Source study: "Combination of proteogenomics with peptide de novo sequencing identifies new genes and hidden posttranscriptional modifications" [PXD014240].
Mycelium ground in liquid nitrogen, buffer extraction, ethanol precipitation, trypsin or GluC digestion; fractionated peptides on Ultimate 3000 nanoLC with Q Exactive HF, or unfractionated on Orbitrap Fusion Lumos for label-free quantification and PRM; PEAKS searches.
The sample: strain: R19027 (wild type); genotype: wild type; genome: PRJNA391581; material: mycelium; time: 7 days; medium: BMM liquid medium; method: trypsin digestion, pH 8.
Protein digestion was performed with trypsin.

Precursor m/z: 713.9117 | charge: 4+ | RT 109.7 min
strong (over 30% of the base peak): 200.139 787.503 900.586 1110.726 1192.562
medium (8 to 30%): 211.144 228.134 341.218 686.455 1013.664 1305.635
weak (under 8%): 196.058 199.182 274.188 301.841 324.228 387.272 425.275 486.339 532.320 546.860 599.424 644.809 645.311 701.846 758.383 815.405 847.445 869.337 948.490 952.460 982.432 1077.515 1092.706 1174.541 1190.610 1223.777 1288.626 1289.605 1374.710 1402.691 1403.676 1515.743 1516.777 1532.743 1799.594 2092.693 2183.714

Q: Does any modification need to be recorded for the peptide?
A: Modifications to report: none.

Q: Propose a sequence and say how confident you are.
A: NILPLLAHSNNTEDPIPLLTSIVLVR [0.99]

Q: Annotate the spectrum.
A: 274.188 -> y2 | 387.272 -> y3 | 486.339 -> y4 | 599.424 -> y5 | 686.455 -> y6 | 787.503 -> y7 | 900.586 -> y8 | 1013.664 -> y9 | 1110.726 -> y10 | 228.134 -> b2 | 341.218 -> b3 | 1092.706 -> y10-H2O | 546.860 -> y10-H2O^2+ | 1515.743 -> b14-NH3 | 758.383 -> b14-NH3^2+ | 200.139 -> a2 | 211.144 -> int(LP) | 324.228 -> int(ILP) | 425.275 -> int(PLLT) | 532.320 -> int(PLLAH)

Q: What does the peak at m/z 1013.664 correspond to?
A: That's y9 at m/z 1013.664, in other words the last 9 residues (LLTSIVLVR), charge 1+.

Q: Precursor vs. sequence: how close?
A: By calculation the m/z is 713.9116, which means an error of +0.2 ppm.